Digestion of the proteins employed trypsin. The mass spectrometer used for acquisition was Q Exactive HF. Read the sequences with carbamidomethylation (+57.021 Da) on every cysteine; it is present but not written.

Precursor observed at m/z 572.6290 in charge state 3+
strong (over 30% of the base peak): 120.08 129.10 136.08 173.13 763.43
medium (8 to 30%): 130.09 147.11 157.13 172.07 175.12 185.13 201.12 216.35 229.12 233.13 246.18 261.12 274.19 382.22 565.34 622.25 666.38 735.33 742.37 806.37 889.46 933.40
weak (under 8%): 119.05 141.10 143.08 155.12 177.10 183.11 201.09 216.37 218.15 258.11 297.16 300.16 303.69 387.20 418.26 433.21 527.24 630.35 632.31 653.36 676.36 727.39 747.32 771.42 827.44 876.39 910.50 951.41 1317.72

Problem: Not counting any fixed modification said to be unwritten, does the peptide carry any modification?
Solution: Yes, this peptide carries oxidation on M4.

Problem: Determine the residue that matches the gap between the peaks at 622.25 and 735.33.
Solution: A gap of 113.08 fits leucine or isoleucine (L/I), residue mass 113.08.

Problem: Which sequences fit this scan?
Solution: KSSM(ox)GDLAFPTFSLAK
Chance of being right: 0.99
Not ruled out: nothing close

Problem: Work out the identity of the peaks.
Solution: y1 = 147.11 | y2 = 218.15 | y4 = 418.26 | y5 = 565.34 | y6 = 666.38 | y7 = 763.43 | y7(2+) = 382.22 | y8 = 910.50 | b6 = 622.25 | b7 = 735.33 | b8 = 806.37 | y1-H2O = 129.10 | y1-NH3 = 130.09 | y2-NH3 = 201.12 | y14-NH3(2+) = 742.37 | b3-H2O(2+) = 143.08 | internal LA-CO = 157.13 | internal LA = 185.13 | internal DL = 229.12 | internal DLA = 300.16 | Imm-F = 120.08

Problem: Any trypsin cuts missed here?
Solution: missed=1; after K1.

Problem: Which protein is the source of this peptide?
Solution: Arginine--tRNA ligase (argS, Q8DRW2), residues 32 to 47.

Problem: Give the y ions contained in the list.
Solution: y1, y2, y4, y5, y6, y7 and y8.